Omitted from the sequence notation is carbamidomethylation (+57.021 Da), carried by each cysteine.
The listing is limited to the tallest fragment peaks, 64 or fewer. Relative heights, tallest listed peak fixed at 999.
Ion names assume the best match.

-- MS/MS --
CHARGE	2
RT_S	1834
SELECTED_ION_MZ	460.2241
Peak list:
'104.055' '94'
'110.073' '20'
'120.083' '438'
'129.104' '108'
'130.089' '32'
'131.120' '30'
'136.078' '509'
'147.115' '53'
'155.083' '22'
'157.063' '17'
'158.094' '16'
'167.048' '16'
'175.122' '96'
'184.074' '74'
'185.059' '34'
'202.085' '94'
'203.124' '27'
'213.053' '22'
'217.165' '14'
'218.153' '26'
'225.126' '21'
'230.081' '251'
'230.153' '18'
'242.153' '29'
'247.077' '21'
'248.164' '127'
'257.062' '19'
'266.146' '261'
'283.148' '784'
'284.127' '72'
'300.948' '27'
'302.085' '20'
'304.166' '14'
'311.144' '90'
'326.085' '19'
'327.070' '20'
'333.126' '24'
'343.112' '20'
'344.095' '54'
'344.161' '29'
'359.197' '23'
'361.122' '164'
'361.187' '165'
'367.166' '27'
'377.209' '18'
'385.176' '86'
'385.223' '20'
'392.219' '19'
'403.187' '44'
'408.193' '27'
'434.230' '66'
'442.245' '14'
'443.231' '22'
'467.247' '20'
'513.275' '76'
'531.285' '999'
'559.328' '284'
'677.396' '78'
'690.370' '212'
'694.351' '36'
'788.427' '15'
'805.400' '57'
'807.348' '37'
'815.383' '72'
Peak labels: 104.055 imm. M | 158.094 y1-NH3 | 175.122 y1 | 202.085 a2 | 213.053 b2-NH3 | 230.081 b2 | 304.166 y2 | 333.126 a3 | 343.112 b3-H2O | 344.095 b3-NH3 | 344.161 y3-NH3 | 361.122 b3 | 361.187 y3 | 442.245 y4-H2O | 443.231 y4-NH3 | 559.328 y5 | 690.370 y6 | 805.400 y7
Ranking: {"NDMVVGER": "99%"}
PTMs: none
Molecular formula: C36H62N12O14S
Calculated mass: 918.4229 Da
Bonds covered: 6 of 7
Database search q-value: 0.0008
Protein match: lipoate--protein ligase (lplJ, A0A1D2LUD1)
Position in protein: 123-130
Measured neutral mass: 918.434 Da
Order taken from the database: none

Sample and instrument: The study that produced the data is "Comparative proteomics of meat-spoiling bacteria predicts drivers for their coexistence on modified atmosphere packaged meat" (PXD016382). Recorded for this sample: material: bacterial cells; medium: meat simulation medium; time: exponential growth phase. Digestion of the proteins employed trypsin. The fragmentation method was HCD, and the measurements were made on Q Exactive HF-X.